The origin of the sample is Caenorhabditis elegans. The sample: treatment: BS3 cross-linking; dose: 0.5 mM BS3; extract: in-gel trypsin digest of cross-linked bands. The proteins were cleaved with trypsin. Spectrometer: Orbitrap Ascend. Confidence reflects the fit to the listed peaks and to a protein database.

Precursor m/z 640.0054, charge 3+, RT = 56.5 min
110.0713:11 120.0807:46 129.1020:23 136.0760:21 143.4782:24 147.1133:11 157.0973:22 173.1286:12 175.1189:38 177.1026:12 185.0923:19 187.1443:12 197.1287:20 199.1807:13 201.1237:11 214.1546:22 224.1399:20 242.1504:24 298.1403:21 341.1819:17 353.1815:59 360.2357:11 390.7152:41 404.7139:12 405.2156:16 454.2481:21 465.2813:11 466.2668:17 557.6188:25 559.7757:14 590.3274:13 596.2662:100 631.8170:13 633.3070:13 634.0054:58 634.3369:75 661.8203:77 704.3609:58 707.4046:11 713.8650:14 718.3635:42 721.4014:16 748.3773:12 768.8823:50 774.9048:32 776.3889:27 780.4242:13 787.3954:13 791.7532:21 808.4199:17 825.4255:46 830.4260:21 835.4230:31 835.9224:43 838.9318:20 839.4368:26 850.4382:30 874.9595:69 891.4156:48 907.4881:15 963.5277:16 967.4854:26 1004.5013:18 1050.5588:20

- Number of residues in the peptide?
  Its length is 16 residues.

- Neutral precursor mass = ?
  Using (m/z − 1.00728) × 3, the mass is 1916.994 Da.

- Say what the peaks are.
  175.1189 y1 +R; 360.2357 y2 +K[Carbamidomethyl]; 590.3274 y4 +TE; 353.1815 y5(2+) +D; 776.3889 y6 +A; 891.4156 y7 +D; 1004.5013 y8 +I; 559.7757 y9(2+) +N; 633.3070 y10(2+) +F; 661.8203 y11(2+) +G; 718.3635 y12(2+) +L; 774.9048 y13(2+) +L; 838.9318 y14(2+) +Q; 242.1504 b2 +QL; 830.4260 y14-NH3(2+); 224.1399 b2-H2O; 465.2813 b4-H2O; 466.2668 b4-NH3; 214.1546 a2; 634.0054 parent-H2O(3+); 634.3369 parent-NH3(3+); 120.0807 imm(F); 839.4368 y14(2+) 13C

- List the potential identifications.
  QLQLLGFNIDADTEK[Carbamidomethyl]R
Match confidence: high

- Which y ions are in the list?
  y1, y2, y4, y5, y6, y7, y8, y9, y10, y11, y12, y13 and y14.

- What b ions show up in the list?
  b2.

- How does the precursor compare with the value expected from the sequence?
  By calculation the m/z is 640.0058, which means an error of -0.6 ppm.

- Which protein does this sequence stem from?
  Mitotic chromosome and X-chromosome-associated protein mix-1 (mix-1, Q09591), residues 463 to 478.